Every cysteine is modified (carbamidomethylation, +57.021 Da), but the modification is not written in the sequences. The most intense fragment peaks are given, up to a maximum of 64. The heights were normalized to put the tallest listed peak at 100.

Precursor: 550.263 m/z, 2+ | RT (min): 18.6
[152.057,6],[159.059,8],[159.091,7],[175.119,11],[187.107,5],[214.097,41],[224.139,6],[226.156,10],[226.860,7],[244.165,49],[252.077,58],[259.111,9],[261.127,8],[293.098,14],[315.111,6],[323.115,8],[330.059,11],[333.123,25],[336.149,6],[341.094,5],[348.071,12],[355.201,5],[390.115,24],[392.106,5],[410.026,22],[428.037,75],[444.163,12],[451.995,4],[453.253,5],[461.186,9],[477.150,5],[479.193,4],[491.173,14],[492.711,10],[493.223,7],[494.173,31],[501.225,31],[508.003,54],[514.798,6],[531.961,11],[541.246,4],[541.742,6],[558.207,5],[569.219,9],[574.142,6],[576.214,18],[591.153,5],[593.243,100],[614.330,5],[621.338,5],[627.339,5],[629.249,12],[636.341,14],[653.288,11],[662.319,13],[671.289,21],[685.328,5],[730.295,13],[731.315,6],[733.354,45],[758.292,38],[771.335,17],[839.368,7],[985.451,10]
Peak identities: 653.288 is b5 | 839.368 is b6 | 541.742 is precursor-NH3++ | 159.091 is Imm-W
Leading candidate: LFNDYWNK (confidence 85%)
Mods: none | Molecular formula: C53H70N12O14 | Calculated monoisotopic mass: 1098.5134 Da | Explained intensity: 3% | Bonds covered: 2 of 7 | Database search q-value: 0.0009 | Order not shown by the fragments: L1-Y5, N7-K8

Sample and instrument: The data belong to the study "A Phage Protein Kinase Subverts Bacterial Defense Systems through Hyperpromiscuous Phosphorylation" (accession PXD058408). Material from Escherichia coli was analysed. The sample: material: cells. For digestion, trypsin was used. The data were collected using HCD fragmentation.